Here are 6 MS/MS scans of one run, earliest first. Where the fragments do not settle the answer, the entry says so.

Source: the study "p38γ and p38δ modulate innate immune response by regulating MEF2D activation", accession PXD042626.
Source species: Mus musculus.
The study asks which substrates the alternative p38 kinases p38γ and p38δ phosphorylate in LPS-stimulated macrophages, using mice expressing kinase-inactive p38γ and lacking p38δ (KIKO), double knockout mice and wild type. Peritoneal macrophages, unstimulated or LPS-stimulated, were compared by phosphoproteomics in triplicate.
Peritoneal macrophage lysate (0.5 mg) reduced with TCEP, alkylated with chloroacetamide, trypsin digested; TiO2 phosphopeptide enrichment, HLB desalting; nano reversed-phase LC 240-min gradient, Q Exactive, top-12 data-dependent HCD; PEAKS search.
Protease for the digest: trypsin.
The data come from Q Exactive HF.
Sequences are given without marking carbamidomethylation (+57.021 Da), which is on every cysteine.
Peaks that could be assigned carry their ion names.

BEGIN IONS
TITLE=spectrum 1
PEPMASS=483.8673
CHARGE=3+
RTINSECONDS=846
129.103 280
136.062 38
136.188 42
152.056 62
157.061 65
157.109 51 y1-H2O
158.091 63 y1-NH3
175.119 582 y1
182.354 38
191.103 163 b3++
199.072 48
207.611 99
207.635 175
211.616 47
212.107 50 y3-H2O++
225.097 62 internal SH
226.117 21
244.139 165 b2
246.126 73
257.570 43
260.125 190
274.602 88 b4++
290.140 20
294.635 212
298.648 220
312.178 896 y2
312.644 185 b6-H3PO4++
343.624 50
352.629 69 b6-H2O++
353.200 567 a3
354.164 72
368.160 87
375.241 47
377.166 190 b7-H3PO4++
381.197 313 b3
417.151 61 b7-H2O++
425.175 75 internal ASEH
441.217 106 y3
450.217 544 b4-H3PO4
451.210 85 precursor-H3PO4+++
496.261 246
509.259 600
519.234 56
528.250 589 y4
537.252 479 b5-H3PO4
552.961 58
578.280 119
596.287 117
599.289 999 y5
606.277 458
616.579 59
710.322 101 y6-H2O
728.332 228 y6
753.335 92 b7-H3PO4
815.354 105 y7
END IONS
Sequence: RSHS(+79.97)SSEASEHR, probability 55%; RSHSSS(+79.97)EASEHR, probability 25%; RSHSS(+79.97)SEASEHR, probability 20%
Positional isomers that this scan does not fully resolve.

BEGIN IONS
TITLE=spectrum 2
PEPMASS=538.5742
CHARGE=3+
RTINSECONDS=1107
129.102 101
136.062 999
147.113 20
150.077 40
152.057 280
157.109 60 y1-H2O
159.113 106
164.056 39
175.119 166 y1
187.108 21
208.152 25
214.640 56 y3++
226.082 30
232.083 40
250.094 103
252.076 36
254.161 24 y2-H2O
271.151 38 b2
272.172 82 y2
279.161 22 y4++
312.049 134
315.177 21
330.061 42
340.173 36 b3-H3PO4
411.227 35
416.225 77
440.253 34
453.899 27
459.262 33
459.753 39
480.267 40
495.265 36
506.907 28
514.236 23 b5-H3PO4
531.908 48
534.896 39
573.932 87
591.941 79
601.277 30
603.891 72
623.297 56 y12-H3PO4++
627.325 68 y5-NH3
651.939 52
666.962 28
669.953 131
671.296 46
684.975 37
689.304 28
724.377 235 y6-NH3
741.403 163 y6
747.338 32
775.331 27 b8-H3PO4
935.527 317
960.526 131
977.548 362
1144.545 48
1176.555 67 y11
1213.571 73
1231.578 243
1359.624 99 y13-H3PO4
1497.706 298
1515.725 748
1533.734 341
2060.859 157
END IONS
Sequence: RNS(+79.97)SSSSSPSERPR, probability 70%; RNSSSS(+79.97)SSPSERPR, probability 5%; RNSS(+79.97)SSSSPSERPR, probability 5%; RNSSS(+79.97)SSSPSERPR, probability 5%
Positional isomers that this scan does not fully resolve.

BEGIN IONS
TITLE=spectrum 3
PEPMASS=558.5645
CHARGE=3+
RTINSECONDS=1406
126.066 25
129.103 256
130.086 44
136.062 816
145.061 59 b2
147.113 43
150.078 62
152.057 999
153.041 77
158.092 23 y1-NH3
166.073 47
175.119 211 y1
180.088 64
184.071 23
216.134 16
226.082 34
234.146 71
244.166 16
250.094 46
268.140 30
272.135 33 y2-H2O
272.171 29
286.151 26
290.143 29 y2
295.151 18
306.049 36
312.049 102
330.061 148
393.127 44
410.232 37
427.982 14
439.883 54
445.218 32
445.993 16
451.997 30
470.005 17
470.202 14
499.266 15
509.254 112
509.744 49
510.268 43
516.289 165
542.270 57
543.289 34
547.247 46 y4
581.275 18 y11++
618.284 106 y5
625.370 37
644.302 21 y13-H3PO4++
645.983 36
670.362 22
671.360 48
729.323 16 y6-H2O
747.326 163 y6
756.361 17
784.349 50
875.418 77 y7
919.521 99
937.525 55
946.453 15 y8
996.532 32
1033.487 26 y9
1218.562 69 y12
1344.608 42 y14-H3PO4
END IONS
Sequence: SGSGS(+79.97)GGASAKEAQEDR, probability 90%; SGS(+79.97)GSGGASAKEAQEDR, probability 5%
Positional isomers that this scan does not fully resolve.

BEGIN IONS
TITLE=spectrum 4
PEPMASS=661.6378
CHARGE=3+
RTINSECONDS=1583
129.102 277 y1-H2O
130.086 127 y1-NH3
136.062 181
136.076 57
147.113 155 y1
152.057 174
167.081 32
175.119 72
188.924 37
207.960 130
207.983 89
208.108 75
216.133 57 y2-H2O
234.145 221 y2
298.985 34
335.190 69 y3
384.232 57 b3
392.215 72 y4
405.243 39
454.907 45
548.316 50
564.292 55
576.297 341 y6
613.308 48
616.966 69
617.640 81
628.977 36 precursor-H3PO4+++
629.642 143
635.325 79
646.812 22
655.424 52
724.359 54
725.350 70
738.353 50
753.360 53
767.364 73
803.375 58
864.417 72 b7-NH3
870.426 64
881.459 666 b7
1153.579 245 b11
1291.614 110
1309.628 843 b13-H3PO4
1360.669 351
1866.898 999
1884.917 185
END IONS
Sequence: RVQRPEDASGGSS(+79.97)PSGTSK, probability 55%; RVQRPEDAS(+79.97)GGSSPSGTSK, probability 25%; RVQRPEDASGGS(+79.97)SPSGTSK, probability 10%
Positional isomers that this scan does not fully resolve.

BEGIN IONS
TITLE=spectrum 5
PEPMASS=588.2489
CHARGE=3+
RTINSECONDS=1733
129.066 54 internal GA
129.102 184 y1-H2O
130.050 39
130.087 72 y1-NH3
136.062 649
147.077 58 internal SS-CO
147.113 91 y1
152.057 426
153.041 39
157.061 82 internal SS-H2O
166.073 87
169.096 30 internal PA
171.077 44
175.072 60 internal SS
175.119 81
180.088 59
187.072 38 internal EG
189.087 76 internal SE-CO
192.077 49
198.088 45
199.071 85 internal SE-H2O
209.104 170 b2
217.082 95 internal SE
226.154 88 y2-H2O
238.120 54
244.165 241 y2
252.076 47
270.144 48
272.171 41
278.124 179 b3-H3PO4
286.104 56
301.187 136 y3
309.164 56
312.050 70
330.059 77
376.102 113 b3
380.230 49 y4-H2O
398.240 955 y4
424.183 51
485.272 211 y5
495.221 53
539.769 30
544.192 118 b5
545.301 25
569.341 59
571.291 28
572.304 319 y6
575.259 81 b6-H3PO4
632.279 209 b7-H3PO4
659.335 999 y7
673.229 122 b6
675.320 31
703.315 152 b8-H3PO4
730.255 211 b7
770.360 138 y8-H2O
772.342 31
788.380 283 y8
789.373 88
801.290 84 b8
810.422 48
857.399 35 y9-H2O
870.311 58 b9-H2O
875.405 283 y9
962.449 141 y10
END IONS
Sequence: AHS(+79.97)PAEGASSESSSPGPK, probability 99%

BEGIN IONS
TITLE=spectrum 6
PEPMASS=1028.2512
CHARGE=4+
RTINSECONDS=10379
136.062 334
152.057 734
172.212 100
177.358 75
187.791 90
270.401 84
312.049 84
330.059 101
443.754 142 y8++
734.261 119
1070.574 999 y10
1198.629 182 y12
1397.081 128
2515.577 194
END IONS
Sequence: GVHKEGS(+79.97)LGDELLPLGYAEPEPQEGASAGAPSPTLELASR, probability 30%; GVHKEGSLGDELLPLGY(+79.97)AEPEPQEGASAGAPSPTLELASR, probability 20%; GVHKEGSLGDELLPLGYAEPEPQEGAS(+79.97)AGAPSPTLELASR, probability 10%
Positional isomers that this scan does not fully resolve.